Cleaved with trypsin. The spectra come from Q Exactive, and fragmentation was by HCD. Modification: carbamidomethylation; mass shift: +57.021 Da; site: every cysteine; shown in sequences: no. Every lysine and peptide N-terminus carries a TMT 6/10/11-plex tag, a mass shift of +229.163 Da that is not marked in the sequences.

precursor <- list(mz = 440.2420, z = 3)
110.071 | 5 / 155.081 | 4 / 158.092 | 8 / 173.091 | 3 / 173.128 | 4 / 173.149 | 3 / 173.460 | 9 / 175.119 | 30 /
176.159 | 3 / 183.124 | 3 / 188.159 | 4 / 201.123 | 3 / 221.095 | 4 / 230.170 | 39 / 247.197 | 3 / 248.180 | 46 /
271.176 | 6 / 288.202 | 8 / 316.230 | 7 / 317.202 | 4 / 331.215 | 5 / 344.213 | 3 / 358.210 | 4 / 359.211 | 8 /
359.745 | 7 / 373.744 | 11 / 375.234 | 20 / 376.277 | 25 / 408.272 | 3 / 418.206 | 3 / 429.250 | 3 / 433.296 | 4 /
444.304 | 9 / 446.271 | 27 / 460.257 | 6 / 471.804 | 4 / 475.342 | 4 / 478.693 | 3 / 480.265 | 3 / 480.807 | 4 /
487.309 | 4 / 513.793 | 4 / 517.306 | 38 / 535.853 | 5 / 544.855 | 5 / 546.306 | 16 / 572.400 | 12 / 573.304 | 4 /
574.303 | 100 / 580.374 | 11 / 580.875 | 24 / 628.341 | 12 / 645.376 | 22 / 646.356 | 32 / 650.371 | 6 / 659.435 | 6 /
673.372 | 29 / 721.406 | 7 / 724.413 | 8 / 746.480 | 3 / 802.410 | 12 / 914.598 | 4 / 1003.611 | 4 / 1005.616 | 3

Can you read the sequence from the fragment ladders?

The 3+ precursor at m/z 440.2420 corresponds to a neutral mass of 1317.704 Da.

y fragments, read from the C-terminus, starting with one water and one proton (19.018):
y1 175.119: +156.101 = R
y2 288.202: +113.083 = L/I
y3 375.234: +87.032 = S
y4 446.271: +71.037 = A
y5 517.306: +71.035 = A
y6 646.356: +129.050 = E
Beyond the last y ion, up to the whole peptide (MH+): 672.36 = an unassigned stretch

b series | from N-terminus | start H+ (1.007):
b1 359.211: +358.204 = E with the terminal +229.16
b2 460.257: +101.046 = T
b? 574.303: +114.046 = maybe N, or G + G
b? 673.372: +99.069 = V
b? 802.410: +129.038 = E

These steps get as far as ET<114.046>VEAASLR, leaving the gaps open. Read L as L or I.

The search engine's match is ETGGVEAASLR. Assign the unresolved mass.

114.046 Da is GG, whose residues add up to 114.043.
Calculated mass 1317.709 Da; observed 1317.704 Da.

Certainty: near certain, 99%
Annotation: 175.119 -> y1, 288.202 -> y2, 375.234 -> y3, 446.271 -> y4, 517.306 -> y5, 646.356 -> y6, 359.211 -> b1, 460.257 -> b2, 574.303 -> b4, 673.372 -> b5, 802.410 -> b6, 158.092 -> y1-NH3, 271.176 -> y2-NH3, 358.210 -> y3-NH3, 429.250 -> y4-NH3, 628.341 -> y6-H2O, 331.215 -> a1, 546.306 -> a4, 645.376 -> a5, 173.128 -> internal SL-CO, 201.123 -> internal SL, 230.170 -> cleaved tag